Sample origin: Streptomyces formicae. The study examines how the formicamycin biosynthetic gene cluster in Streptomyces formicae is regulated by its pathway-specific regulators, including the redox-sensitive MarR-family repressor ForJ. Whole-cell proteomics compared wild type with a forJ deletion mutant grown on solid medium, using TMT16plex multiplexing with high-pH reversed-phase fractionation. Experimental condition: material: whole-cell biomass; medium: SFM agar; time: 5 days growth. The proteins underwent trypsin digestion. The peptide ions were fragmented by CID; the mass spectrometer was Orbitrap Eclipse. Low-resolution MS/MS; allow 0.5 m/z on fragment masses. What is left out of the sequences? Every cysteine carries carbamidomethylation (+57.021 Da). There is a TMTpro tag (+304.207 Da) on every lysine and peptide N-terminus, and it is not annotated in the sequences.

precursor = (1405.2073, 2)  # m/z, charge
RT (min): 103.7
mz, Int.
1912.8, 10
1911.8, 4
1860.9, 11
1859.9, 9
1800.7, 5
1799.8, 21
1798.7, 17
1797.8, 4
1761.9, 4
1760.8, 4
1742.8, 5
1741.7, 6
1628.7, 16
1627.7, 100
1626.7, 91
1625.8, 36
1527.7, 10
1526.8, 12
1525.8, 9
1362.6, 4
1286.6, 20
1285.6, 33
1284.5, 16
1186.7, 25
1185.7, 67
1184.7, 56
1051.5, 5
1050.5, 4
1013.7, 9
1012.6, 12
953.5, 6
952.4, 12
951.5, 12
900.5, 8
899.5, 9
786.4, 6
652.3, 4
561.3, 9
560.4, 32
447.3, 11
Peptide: AALPELLGDPEDAYVWITCDTR
Confidence: 90%
Modifications: only the fixed ones
Elemental formula: C119[13C]7H194N28[15N]2O40S
Calculated monoisotopic mass: 2808.3965 Da
Explained intensity: 32%
Bonds covered: 10 of 21
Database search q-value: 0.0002
Protein's organism: Streptomyces formicae
Precursor neutral mass: 2808.400 Da
Order not fixed by the main ion series: A1-A2, P4-E5, G8-D9, P10-D12, A13-Y14, W16-I17, T18-R22
Annotation: b9 = 1184.7 | y13 = 1625.8 | b3 = 560.4 | y10 = 1284.5 | b7 = 1012.6 | y7 = 951.5 | b2 = 447.3 | b7+i = 1013.7 | b6 = 899.5 | b12 = 1525.8 | b3+i = 561.3 | b5 = 786.4 | b8-18 = 1051.5 | y5 = 652.3 | y15 = 1797.8 | y8 = 1050.5